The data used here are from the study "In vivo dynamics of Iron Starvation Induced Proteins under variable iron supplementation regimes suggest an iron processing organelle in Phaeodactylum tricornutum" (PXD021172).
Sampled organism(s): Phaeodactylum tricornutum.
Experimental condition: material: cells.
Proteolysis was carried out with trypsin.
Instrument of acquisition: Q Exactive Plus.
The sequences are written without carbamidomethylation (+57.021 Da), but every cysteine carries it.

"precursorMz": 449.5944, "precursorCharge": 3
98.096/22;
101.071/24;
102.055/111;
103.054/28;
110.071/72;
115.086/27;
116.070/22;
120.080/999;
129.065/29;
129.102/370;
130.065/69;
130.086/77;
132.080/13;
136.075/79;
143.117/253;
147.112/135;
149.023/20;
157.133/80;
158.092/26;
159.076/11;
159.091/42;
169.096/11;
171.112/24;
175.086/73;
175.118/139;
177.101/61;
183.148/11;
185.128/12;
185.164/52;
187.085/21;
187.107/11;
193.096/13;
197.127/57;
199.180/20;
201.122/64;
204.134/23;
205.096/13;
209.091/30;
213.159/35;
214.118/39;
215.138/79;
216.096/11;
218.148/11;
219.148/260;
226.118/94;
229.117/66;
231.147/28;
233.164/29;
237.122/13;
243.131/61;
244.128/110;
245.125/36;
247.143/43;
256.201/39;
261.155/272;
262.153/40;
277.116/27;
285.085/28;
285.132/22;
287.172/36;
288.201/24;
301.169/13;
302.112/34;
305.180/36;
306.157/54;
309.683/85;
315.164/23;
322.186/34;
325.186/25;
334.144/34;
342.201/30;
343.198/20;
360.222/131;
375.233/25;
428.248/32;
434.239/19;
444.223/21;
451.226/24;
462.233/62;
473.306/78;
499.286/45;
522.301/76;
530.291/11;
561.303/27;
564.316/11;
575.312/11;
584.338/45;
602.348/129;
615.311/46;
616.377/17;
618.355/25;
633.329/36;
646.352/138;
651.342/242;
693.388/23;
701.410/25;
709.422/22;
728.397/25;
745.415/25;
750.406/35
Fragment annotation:
102.055 → imm. E
120.080 → imm. F
129.102 → y1-H2O+
130.086 → y1-NH3+
147.112 → y1+
157.133 → a2+
185.128 → b2+
244.128 → y2-NH3+
261.155 → y2+
315.164 → b6-NH3++
342.201 → internal VEI
343.198 → y3-NH3+
360.222 → y3+
428.248 → b4+
462.233 → internal KDAF
473.306 → y4+
499.286 → b5+
584.338 → y5-H2O+
602.348 → y5+
618.355 → a6+
646.352 → b6+
701.410 → y6+
728.397 → b7-NH3+
745.415 → b7+
Proposed peptide: ALKDAFVEIVNK
Confidence: 99%
Mods: none
Intensity explained: 47%
Bonds covered: 9 of 11
Taxon: Phaeodactylum tricornutum
Another precursor seems to contribute: FVEFLSR [z=2] - y1+ 175.118, b2+ 247.143, y3+ 375.233, y4+ 522.301, y5+ 651.342, y6+ 750.406